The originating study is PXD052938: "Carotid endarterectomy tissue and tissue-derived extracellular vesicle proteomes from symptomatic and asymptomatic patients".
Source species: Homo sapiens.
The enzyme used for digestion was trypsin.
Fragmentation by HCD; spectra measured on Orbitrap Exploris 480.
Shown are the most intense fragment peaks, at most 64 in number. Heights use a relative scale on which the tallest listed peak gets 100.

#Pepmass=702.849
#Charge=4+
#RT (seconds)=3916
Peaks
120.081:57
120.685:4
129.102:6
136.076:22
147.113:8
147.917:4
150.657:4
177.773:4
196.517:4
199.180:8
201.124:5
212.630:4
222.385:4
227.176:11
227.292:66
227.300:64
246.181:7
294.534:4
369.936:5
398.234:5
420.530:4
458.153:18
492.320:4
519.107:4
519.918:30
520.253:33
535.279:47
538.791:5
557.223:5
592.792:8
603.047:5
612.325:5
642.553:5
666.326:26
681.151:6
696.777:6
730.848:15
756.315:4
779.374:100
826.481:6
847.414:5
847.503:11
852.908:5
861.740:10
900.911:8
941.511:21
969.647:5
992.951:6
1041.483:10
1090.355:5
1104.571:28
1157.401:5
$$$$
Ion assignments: immonium F (120.081) | immonium Y (136.076) | a2 (199.180) | b2 (227.176) | y14(3+) (519.918) | y14(3+) 13C (520.253) | y10(2+) (535.279) | y11(2+) (592.792) | y12(2+) (666.326) | y13(2+) (730.848) | y14(2+) (779.374) | b7 (826.481) | y15(2+) (852.908) | b8 (941.511) | y18(2+) (1041.483) | b9 (1104.571)
Shortlist:
- ILYSHLVDYFPEFDGPQRDAQAAR, probability 0.90
Formula: C128H186N34O38 | Explained intensity: 57% | Backbone bonds with an ion: 10 of 23 | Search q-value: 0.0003 | From protein: Guanine nucleotide-binding protein subunit alpha-11 (GNA11, P29992) | Location: 283-306 | Species: Homo sapiens | Measured neutral mass: 2807.367 Da